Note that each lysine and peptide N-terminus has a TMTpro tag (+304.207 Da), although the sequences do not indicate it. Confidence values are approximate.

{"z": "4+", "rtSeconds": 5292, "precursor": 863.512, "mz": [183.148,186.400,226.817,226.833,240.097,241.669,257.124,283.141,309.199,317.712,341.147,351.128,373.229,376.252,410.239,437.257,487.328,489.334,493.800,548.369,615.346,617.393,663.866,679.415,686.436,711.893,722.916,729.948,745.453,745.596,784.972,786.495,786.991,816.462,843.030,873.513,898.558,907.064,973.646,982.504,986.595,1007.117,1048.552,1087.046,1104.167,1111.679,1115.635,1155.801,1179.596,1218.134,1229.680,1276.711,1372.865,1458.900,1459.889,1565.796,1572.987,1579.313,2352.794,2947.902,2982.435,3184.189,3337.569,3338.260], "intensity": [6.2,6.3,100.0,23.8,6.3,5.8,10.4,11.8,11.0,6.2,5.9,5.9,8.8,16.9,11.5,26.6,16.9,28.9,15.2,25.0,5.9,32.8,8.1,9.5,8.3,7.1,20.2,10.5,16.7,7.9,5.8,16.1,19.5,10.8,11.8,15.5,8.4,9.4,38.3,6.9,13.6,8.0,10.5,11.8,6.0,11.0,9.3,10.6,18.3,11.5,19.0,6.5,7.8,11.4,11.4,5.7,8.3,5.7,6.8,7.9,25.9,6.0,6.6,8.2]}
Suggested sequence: AIQQQIENPLAQQILSGELVPGKVIR 99%
Mods: only the fixed ones
Formula: C142[13C]14H266N38[15N]4O44
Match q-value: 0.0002
Precursor neutral mass: 3450.019 Da
Matched peaks: 341.147 ENP internal; 376.252 b1; 410.239 PLAQ internal; 487.328 y6 2+; 489.334 b2; 617.393 b3; 686.436 y10 2+; 729.948 y11 2+; 745.453 b4; 786.495 y12 2+; 786.991 y12 2+ isotope; 843.030 y13 2+; 873.513 b5; 898.558 y14-NH3 2+; 907.064 y14 2+; 973.646 y6; 986.595 b6; 1111.679 y18 2+; 1115.635 b7; 1229.680 b8; 1458.900 y11

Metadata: Peptides were generated by digestion with trypsin. The experiment used Orbitrap Fusion Lumos as its mass spectrometer.